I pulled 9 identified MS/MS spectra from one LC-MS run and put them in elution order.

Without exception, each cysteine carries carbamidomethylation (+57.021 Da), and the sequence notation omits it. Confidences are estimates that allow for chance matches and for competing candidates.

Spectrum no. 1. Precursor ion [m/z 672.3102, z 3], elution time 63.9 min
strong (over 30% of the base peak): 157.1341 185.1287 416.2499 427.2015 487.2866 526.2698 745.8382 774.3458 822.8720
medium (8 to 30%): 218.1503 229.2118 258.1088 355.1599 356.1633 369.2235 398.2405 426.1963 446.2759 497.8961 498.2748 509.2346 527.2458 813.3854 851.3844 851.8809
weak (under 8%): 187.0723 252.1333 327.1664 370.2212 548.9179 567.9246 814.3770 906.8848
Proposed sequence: ALEGPGPGEDAAHSENNPPR [fairly high]
Molecular formula: C83H127N27O32
Share of listed intensity explained: 39%
Source protein: V-type proton ATPase subunit D (vha-14, P34462)
Measured neutral mass: 2013.909 Da
Stretches of unproven order: A1-L2, P7-H13, S14-N17, P18-R20
Annotated peaks:
- 157.1341: a2
- 745.8382: y14²⁺
- 185.1287: b2
- 774.3458: y15²⁺
- 822.8720: y16²⁺
- 851.8809: y17²⁺ M+1
- 369.2235: y3
- 813.3854: y7
- 851.3844: y17²⁺
- 258.1088: DAA internal
- 567.9246: y17³⁺
- 252.1333: PGP internal

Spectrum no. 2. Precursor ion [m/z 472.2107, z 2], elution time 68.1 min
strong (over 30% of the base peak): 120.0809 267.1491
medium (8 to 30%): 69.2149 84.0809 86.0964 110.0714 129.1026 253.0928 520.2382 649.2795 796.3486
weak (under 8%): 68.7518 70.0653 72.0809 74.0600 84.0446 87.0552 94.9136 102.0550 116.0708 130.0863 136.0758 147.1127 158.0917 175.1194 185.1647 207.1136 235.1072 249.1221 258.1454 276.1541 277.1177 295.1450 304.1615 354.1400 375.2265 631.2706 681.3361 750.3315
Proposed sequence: FFESEER [high]
Molecular formula: C42H58N10O15
Share of listed intensity explained: 65%
Source protein: Signal transducer and activator of transcription 1 (sta-1, Q9NAD6)
Measured neutral mass: 942.407 Da
Stretches of unproven order: S4-E5
Annotated peaks:
- 120.0809: imm F
- 267.1491: a2
- 649.2795: y5
- 796.3486: y6
- 520.2382: y4
- 631.2706: y5-H2O
- 304.1615: y2
- 175.1194: y1
- 102.0550: imm E
- 295.1450: b2
- 84.0446: imm E-H2O
- 249.1221: FE-CO internal
- 277.1177: FE internal
- 158.0917: y1-NH3

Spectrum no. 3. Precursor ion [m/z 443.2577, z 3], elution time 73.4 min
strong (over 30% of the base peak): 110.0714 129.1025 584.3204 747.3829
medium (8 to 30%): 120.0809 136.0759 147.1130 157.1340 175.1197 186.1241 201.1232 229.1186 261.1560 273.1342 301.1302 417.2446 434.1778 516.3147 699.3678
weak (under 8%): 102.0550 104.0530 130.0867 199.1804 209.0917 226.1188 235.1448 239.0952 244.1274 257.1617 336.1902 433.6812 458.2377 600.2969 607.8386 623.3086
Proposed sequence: IDAGKDVIVGVNK [high]
Molecular formula: C58H102N16O19
Share of listed intensity explained: 33%
Source protein: Probable methylmalonyl-CoA mutase, mitochondrial (mmcm-1, Q23381)
Measured neutral mass: 1326.751 Da
Stretches of unproven order: A3-D6, G10-V11
Annotated peaks:
- 129.1025: y1-H2O
- 417.2446: y4
- 261.1560: y2
- 147.1130: y1
- 201.1232: a2
- 229.1186: b2
- 516.3147: y5
- 699.3678: b7
- 130.0867: y1-NH3
- 607.8386: y12²⁺
- 257.1617: AGK internal
- 600.2969: b6
- 244.1274: y2-NH3

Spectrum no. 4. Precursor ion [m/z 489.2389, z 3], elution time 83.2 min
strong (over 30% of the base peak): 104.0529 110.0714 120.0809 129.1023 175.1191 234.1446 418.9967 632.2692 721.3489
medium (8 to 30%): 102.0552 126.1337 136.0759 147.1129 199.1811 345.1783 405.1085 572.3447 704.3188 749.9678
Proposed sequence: KVCEDLNMLESK [fairly high]
Molecular formula: C60H104N16O22S2
Share of listed intensity explained: 51%
Source protein: Propionyl-CoA carboxylase beta chain, mitochondrial (pccb-1, Q20676)
Measured neutral mass: 1464.695 Da
Stretches of unproven order: K1-D5, N7-E10
Annotated peaks:
- 129.1023: y1-H2O
- 632.2692: b5
- 234.1446: y2
- 104.0529: imm M
- 721.3489: y6
- 345.1783: y3-H2O
- 102.0552: imm E
- 147.1129: y1
- 704.3188: y6-NH3
- 405.1085: CED internal

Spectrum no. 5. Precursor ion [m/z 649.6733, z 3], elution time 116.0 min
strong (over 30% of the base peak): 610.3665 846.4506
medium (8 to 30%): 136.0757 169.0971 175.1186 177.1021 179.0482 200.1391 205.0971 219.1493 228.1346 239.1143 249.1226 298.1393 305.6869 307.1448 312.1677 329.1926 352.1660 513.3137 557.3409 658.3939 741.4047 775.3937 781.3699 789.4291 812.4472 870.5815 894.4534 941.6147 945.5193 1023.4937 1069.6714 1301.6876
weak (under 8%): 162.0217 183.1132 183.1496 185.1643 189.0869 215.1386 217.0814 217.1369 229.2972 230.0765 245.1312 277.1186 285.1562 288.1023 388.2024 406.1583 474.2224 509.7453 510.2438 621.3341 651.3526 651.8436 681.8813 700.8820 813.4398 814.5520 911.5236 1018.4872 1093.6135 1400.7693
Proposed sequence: DTVNTVYATAVAMPALPGR [fairly high]
Molecular formula: C85H139N23O27S
Share of listed intensity explained: 36%
Source protein: Nematode cuticle collagen N-terminal domain-containing protein (col-122, Q22183)
Measured neutral mass: 1945.998 Da
Stretches of unproven order: D1-T2, V3-V11, A15-L16, P17-G18
Annotated peaks:
- 610.3665: y6
- 305.6869: y6²⁺
- 812.4472: y8
- 175.1186: y1
- 329.1926: y3
- 136.0757: imm Y
- 298.1393: b3-H2O
- 741.4047: y7
- 513.3137: y5
- 312.1677: y3-NH3
- 1018.4872: b10-H2O
- 217.0814: b2
- 189.0869: a2
Probable co-eluting peptide: GFFVGMTPTLAR/2 at m/z 648.84, with b2 205.0971, b3 352.1660, y5 557.3409, y7 789.4291, y8 846.4506, y9 945.5193

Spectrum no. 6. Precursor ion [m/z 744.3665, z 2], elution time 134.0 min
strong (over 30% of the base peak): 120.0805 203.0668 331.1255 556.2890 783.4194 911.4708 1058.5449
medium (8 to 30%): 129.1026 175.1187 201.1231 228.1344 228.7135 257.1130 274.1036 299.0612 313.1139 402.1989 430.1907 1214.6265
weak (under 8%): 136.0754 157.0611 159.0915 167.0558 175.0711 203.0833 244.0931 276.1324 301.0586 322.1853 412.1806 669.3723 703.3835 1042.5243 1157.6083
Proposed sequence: SDAGVFQNLSFFR [high]
Molecular formula: C68H98N18O20
Share of listed intensity explained: 84%
Source protein: Methylcrotonoyl-CoA carboxylase subunit alpha, mitochondrial (mccc-1, O45430)
Measured neutral mass: 1486.718 Da
Stretches of unproven order: S1-D2, S10-F11
Annotated peaks:
- 1058.5449: y8
- 120.0805: imm F
- 331.1255: b4
- 911.4708: y7
- 203.0668: b2
- 783.4194: y6
- 556.2890: y4
- 313.1139: b4-H2O
- 402.1989: a5
- 201.1231: LS internal
- 1214.6265: y10
- 274.1036: b3
- 430.1907: b5
- 175.1187: y1
- 228.1344: NL internal
- 669.3723: y5
- 244.0931: DAG internal
- 276.1324: FQ internal
- 412.1806: b5-H2O
- 1157.6083: y9
- 175.0711: a2
- 322.1853: y2

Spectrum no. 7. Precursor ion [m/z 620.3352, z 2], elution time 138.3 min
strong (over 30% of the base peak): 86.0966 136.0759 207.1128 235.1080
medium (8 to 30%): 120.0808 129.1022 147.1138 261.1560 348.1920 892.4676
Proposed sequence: AYLLEELFNK [fairly high]
Molecular formula: C59H90N12O17
Share of listed intensity explained: 95%
Source protein: Conserved oligomeric Golgi complex subunit 8 (cogc-8, O44502)
Measured neutral mass: 1238.656 Da
Stretches of unproven order: A1-Y2, L4-F8
Annotated peaks:
- 86.0966: imm L/I
- 207.1128: a2
- 235.1080: b2
- 136.0759: imm Y
- 348.1920: b3
- 261.1560: y2
- 120.0808: imm F
- 147.1138: y1
- 129.1022: y1-H2O

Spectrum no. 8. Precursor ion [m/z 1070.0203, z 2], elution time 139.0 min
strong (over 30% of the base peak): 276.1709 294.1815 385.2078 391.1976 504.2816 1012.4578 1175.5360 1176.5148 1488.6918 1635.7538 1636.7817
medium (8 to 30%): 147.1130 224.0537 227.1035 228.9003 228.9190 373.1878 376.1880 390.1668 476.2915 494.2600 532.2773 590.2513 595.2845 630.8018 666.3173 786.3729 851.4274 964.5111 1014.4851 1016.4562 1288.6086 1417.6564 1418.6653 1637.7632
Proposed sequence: FKDIFAEIYPEYEAEFK [high]
Molecular formula: C104H143N19O30
Share of listed intensity explained: 69%
Source protein: Isocitrate dehydrogenase [NADP] (idh-1, H9G2T4)
Measured neutral mass: 2138.026 Da
Stretches of unproven order: F1-K2, P10-E11, Y12-E13, A14-E15
Annotated peaks:
- 1012.4578: y8
- 1175.5360: y9
- 391.1976: b3
- 1635.7538: y13
- 276.1709: b2
- 1488.6918: y12
- 504.2816: b4
- 294.1815: y2
- 1288.6086: y10
- 786.3729: y6
- 1418.6653: y11 M+1
- 1417.6564: y11
- 851.4274: b7
- 964.5111: b8
- 376.1880: DIF internal
- 390.1668: YPE internal
- 494.2600: y4
- 373.1878: b3-H2O
- 227.1035: PE internal
- 147.1130: y1

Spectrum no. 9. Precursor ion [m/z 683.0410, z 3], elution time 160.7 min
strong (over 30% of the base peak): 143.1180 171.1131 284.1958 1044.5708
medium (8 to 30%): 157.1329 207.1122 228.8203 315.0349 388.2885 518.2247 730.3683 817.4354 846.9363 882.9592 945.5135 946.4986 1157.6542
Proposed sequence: GILASFTEAIVQEANDKLK [fairly high]
Molecular formula: C91H151N23O30
Share of listed intensity explained: 78%
Source protein: Aldehyde dehydrogenase domain-containing protein (alh-12, Q7Z1Q3)
Measured neutral mass: 2046.101 Da
Stretches of unproven order: G1-I2, S5-A9, E13-D16, K17-K19
Annotated peaks:
- 143.1180: a2
- 1044.5708: y9
- 284.1958: b3
- 171.1131: b2
- 945.5135: y8
- 1157.6542: y10
- 817.4354: y7
- 846.9363: y15²⁺
- 388.2885: y3

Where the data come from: The sample is from Caenorhabditis elegans. Experimental condition: material: whole animals, neuronal proteins labelled by TurboID; genotype: pan-neuronal pkc-1(A160E) gain of function; pan-neuronal TurboID; time: young adult; extract: streptavidin-enriched proteins, total peptides. Proteolysis: trypsin. How were the spectra acquired? On Q Exactive HF, using HCD.